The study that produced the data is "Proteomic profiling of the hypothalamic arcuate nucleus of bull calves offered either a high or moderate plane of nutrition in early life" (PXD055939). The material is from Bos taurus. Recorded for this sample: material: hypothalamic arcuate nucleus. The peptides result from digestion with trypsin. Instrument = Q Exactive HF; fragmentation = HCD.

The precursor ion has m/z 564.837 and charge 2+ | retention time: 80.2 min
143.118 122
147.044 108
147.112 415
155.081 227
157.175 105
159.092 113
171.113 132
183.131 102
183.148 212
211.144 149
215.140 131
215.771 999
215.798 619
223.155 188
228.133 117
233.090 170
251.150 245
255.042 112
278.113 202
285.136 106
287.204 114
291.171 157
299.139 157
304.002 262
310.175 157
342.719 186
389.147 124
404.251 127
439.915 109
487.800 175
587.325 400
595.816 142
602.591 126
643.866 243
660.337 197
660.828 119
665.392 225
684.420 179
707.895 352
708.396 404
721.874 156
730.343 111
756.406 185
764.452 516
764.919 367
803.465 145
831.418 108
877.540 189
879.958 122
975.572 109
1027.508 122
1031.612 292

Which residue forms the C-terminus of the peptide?
K, that is, lysine.

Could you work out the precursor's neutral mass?
1127.659 Da = 2 × (m/z − 1.00728).

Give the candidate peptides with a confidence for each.
* PGPIVIELYK 99%

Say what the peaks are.
147.11 = y1; 155.08 = b2; 310.18 = y2; 487.80 = y8++; 665.39 = y5; 764.45 = y6; 877.54 = y7; 1031.61 = y9

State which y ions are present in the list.
y1, y2, y5, y6, y7, y8 and y9.

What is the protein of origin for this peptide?
Axin interactor, dorsalization-associated protein (AIDA, E1BG08), residues 268 to 277.